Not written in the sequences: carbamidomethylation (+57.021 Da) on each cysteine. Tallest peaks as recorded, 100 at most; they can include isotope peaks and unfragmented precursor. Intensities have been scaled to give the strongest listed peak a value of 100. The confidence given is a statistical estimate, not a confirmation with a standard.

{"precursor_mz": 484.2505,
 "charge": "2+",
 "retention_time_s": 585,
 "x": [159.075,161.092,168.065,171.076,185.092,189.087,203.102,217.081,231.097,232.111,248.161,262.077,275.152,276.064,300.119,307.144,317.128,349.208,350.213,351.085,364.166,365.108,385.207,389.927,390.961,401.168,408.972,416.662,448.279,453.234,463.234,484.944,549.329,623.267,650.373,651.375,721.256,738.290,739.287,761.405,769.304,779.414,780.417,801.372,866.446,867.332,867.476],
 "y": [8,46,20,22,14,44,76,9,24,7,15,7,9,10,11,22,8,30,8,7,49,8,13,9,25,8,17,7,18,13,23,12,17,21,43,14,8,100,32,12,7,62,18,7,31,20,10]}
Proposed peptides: {"TSETTVTTK": 0.99}
Formula: C39H70N10O18; Theoretical neutral mass: 966.4870 Da; Precursor error: -0.5 ppm; Backbone bonds with an ion: 7 of 8; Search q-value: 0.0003
Matched peaks:
m/z 248.161: y2
m/z 349.208: y3
m/z 448.279: y4
m/z 549.329: y5
m/z 650.373: y6
m/z 779.414: y7
m/z 866.446: y8
m/z 189.087: b2
m/z 761.405: y7-H2O
m/z 171.076: b2-H2O
m/z 300.119: b3-H2O
m/z 401.168: b4-H2O
m/z 161.092: a2
m/z 350.213: y3 iso1
m/z 651.375: y6 iso1
m/z 780.417: y7 iso1
Probably co-isolated: TEDCVGCK [z=2] - b2 231.097, y2 307.144, y3 364.166, y4 463.234, y5 623.267, y6 738.290, y7 867.332

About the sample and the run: Taxon: Nicotiana benthamiana. Experimental condition: material: leaf; treatment: biotin labelling; time: 2 h; extract: streptavidin enrichment of biotinylated proteins. enzyme=trypsin. Spectra from Q Exactive, fragmentation method HCD.